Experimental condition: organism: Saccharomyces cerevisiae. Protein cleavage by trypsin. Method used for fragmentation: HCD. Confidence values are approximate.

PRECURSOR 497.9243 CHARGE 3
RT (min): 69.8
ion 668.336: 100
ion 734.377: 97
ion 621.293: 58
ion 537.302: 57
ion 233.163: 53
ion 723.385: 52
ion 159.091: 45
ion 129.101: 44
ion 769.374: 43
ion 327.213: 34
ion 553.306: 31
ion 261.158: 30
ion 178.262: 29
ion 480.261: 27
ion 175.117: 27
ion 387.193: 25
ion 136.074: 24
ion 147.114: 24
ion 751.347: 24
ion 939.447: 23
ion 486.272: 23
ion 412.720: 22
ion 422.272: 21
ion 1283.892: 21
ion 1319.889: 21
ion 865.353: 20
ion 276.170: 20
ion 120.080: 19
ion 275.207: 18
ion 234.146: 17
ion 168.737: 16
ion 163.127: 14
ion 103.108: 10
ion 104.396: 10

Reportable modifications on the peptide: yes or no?
Nope.

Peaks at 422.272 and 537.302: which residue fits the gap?
The gap equals 115.030 and corresponds to aspartate (D), which has a residue mass of 115.027.

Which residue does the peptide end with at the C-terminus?
Lysine (K)

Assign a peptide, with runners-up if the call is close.
GRIPEDTWDFKK - 99%

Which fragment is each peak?
147.114 [y1], 275.207 [y2], 422.272 [y3], 537.302 [y4], 723.385 [y5], 412.720 [y6^2+], 939.447 [y7], 327.213 [b3], 553.306 [b5], 668.336 [b6], 769.374 [b7], 129.101 [y1-H2O], 276.170 [FK internal], 120.080 [Imm-F], 159.091 [Imm-W]

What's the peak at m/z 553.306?
m/z 553.306 is identified as b5, representing the first 5 residues (GRIPE), charge 1+.